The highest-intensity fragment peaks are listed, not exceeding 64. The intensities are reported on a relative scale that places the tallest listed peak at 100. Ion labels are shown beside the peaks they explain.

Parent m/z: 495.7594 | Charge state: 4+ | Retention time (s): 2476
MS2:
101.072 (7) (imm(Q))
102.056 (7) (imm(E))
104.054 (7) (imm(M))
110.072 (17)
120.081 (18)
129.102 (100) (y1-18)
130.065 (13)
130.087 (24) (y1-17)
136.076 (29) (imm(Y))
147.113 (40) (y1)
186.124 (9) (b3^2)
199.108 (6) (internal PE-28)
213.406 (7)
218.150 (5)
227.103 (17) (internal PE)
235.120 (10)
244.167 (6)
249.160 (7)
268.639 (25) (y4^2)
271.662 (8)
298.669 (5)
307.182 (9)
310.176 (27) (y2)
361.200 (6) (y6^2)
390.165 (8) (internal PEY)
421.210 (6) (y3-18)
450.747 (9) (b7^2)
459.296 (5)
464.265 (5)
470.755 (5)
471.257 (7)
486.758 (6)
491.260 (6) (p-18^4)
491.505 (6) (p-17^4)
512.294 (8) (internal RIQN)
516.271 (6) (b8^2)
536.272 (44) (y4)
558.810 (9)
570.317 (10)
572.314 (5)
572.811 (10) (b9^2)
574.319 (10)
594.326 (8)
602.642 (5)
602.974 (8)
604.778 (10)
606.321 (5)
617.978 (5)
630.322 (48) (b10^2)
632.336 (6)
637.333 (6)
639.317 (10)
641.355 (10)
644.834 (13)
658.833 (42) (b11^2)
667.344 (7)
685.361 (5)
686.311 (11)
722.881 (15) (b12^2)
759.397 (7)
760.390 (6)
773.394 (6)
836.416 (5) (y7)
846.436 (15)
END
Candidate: TRIQNMRMIDGKPEYK (prob. 99%)
Modifications: none
Formula: C84H142N26O25S2
Calculated mass: 1979.0081 Da
Explained intensity: 63%
Backbone bonds with an ion: 9 of 15
Protein: Mitochondrial 2-oxoglutarate/malate carrier protein (Slc25a11, Q9CR62)
Position in protein: 245-260
Protein's organism: Mus musculus
Probable second peptide in the scan: LRNWASGQDLQAK [z=3] - 218.150 y2; 459.296 y4; 570.317 b4; 574.319 y5; 641.355 b5; 759.397 y7; 846.436 y8

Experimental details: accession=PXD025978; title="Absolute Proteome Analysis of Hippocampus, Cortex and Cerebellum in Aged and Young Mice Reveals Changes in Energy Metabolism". Organism(s): Mus musculus. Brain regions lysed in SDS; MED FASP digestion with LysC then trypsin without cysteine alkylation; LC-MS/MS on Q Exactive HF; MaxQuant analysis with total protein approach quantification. Recorded for this sample: strain: C57BL/10J; extract: SDS lysate, MED FASP LysC and trypsin digest. The enzyme used for digestion was trypsin. The peptide ions were fragmented by HCD; the mass spectrometer was Q Exactive HF.